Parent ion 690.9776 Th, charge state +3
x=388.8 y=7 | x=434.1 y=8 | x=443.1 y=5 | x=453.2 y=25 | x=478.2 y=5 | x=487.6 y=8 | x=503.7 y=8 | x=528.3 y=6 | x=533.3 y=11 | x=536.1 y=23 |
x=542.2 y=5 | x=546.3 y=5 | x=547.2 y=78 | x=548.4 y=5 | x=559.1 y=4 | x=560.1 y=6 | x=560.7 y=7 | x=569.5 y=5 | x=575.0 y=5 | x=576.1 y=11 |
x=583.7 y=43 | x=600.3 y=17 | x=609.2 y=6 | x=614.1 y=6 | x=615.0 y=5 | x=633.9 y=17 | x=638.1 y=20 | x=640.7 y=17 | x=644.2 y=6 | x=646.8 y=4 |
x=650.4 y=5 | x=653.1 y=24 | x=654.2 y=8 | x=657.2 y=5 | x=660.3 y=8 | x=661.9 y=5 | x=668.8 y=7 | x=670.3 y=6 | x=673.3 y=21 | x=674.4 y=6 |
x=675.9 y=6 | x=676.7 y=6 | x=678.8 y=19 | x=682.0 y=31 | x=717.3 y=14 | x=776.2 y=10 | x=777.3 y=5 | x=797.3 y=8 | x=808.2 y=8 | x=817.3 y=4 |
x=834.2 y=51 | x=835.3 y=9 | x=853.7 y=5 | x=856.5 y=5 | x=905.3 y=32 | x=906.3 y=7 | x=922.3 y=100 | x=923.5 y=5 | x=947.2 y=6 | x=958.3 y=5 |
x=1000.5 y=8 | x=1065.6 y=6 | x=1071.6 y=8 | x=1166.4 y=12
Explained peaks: y4 at 478.2, y5 +C(+57.02) at 638.1, y7 +GI at 808.2, y8 +P at 905.3, y8^2+ at 453.2, y9^2+ +T at 503.7, b2 +(+304.21)-DI at 533.3, b4 +NE at 776.2, b7 +C(+57.02)ET at 1166.4, b7^2+ at 583.7, b10^2+ +PGI at 717.3, b11^2+ +C(+57.02) at 797.3, b4 M+1 at 777.3, y8 M+1 at 906.3
Best candidate: (+304.21)-DINEC(+57.02)ETPGIC(+57.02)MN(+0.98)GR
Est. probability: 40%
Next best: something unlisted [60%]
Neutral mass: 2069.911 Da

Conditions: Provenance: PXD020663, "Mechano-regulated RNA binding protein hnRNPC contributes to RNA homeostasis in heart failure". Sampled organism(s): Homo sapiens. Protein digestion was performed with trypsin. The peptide ions were fragmented by CID; the mass spectrometer was Orbitrap Fusion Lumos. Expect fragment mass errors of up to 0.5 m/z.